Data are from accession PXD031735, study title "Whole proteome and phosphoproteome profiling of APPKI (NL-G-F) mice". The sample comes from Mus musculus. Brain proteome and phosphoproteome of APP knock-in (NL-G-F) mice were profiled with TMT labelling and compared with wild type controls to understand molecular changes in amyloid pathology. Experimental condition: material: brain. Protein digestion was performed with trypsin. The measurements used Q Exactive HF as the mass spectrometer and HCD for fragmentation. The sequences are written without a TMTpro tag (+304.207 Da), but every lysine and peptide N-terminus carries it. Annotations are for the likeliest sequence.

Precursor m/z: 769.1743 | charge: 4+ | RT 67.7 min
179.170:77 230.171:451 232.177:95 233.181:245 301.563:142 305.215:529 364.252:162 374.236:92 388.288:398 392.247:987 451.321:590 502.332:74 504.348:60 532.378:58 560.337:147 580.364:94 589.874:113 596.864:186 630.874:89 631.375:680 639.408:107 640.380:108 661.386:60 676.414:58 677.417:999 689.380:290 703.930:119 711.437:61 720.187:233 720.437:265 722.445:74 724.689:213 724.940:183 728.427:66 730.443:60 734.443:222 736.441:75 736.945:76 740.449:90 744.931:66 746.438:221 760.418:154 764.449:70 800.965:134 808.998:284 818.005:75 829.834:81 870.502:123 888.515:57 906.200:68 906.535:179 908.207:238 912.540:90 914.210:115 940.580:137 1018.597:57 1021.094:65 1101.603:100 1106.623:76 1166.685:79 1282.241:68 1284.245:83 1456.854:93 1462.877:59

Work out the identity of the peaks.
677.417 y3 | 392.247 b1 | 631.375 b7-H3PO4++ | 451.321 y1 | 305.215 whole tag | 689.380 b4 | 808.998 y9-H3PO4++ | 746.438 y4-H3PO4 | 596.864 b6++ | 364.252 a1 | 760.418 b5 | 560.337 b3 | 800.965 b10-H3PO4++ | 703.930 y7-H3PO4++ | 589.874 y5-H3PO4++ | 639.408 y6-H3PO4++ | 580.364 y2 | 736.945 b9-H3PO4++ 13C | 736.441 b9-H3PO4++ | 661.386 a4 | 504.348 int AK | 532.378 int VK

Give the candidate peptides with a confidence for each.
SPAEAKS[+79.9663]PIEVKS[+79.9663]PEK (99%)

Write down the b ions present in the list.
b1, b3, b4, b5 and b6.

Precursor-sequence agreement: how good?
The calculated m/z equals 769.1737; accordingly, the error equals +0.8 ppm.